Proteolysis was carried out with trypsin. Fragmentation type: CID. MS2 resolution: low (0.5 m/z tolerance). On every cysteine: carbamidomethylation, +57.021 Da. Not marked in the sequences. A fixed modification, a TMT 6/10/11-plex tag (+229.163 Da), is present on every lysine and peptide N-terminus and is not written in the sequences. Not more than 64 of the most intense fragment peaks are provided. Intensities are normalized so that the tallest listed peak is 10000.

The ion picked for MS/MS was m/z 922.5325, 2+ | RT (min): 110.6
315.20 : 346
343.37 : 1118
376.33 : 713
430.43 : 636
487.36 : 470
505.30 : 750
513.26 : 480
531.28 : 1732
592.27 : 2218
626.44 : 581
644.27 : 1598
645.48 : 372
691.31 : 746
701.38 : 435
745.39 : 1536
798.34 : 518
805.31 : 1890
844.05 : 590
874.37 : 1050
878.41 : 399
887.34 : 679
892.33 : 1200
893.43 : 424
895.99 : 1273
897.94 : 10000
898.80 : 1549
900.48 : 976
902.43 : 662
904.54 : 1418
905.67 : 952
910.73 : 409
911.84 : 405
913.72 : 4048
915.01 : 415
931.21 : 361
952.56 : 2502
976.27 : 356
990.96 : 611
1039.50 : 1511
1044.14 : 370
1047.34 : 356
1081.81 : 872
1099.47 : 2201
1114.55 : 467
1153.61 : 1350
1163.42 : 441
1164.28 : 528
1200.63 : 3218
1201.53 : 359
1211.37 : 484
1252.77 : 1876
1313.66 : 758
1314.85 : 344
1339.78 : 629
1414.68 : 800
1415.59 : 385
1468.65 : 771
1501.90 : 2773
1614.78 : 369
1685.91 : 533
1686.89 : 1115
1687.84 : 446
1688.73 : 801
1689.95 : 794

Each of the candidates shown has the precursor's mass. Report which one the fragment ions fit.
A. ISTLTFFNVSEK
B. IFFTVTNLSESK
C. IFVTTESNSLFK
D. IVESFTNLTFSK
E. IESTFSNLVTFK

(A)

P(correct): 99%
Fragment annotation: a1 315.20; b1 343.37; y1 376.33; b2 430.43; y2-H2O 487.36; y2 505.30; b3-H2O 513.26; b3 531.28; y3 592.27; b4-H2O 626.44; b4 644.27; y4 691.31; b5 745.39; y5 805.31; b6-H2O 874.37; b6 892.33; b6 isotope 893.43; prec-H2O^2 913.72; y6 952.56; b7 1039.50; y7 1099.47; b8 1153.61; y8 1200.63; y8 isotope 1201.53; b9 1252.77; y9 1313.66; y9 isotope 1314.85; b10 1339.78; y10 1414.68; y10 isotope 1415.59; b11 1468.65; y11 1501.90